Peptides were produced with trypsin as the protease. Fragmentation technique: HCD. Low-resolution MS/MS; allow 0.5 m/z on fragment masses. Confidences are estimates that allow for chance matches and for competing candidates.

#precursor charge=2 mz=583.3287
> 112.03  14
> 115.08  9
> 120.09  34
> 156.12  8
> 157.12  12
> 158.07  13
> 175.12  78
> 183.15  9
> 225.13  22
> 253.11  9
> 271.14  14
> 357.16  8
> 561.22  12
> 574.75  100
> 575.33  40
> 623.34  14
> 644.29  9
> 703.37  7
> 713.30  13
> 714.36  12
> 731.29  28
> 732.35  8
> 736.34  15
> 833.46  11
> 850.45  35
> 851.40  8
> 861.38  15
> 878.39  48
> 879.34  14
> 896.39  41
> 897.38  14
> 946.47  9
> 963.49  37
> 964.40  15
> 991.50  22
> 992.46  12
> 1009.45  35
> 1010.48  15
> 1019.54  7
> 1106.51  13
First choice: RLC[Carbamidomethyl]ITSFLR
Certainty: 0.99
Molecular formula: C51H88N16O13S | Mass error: -0.8 ppm | Intensity explained: 73% | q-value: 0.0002 | Observed mass: 1164.643 Da | Stretches of unproven order: none
What each peak is:
- 175.12: y1
- 623.34: y5
- 736.34: y6
- 896.39: y7
- 1009.45: y8
- 644.29: b5
- 731.29: b6
- 878.39: b7
- 991.50: b8
- 157.12: y1-H2O
- 158.07: y1-NH3
- 271.14: y2-NH3
- 253.11: b2-NH3
- 713.30: b6-H2O
- 861.38: b7-NH3
- 703.37: a6
- 850.45: a7
- 963.49: a8
- 574.75: prec-H2O++
- 120.09: imm. F
- 732.35: b6 13C
- 897.38: y7 13C
- 1010.48: y8 13C